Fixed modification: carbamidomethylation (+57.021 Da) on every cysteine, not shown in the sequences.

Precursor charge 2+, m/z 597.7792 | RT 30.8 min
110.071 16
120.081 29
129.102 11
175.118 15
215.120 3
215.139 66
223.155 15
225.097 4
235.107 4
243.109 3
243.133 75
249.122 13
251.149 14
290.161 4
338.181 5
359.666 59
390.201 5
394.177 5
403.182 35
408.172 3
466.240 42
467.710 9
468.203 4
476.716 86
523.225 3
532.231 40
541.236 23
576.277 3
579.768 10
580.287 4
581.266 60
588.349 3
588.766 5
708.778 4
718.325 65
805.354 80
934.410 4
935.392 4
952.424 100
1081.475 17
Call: LEFSHDQYR 99%
Modifications: none | Explained intensity: 90% | Backbone bonds with an ion: 8 of 8 | Protein: N-acetylneuraminate-9-phosphate synthase (NANS, Q9NR45) | Protein positions: 88-96 | Species: Homo sapiens
Fragment ions:
175.118  y1
338.181  y2
466.240  y3
581.266  y4
718.325  y5
359.666  y5^2
805.354  y6
403.182  y6^2
952.424  y7
476.716  y7^2
1081.475  y8
541.236  y8^2
243.133  b2
390.201  b3
394.177  y6-H2O^2
934.410  y7-H2O
935.392  y7-NH3
467.710  y7-H2O^2
468.203  y7-NH3^2
532.231  y8-H2O^2
215.139  a2
225.097  int. SH
235.107  int. FS
110.071  imm(H)
120.081  imm(F)

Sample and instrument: The sample was sourced from Homo sapiens. How were the ions fragmented? By HCD.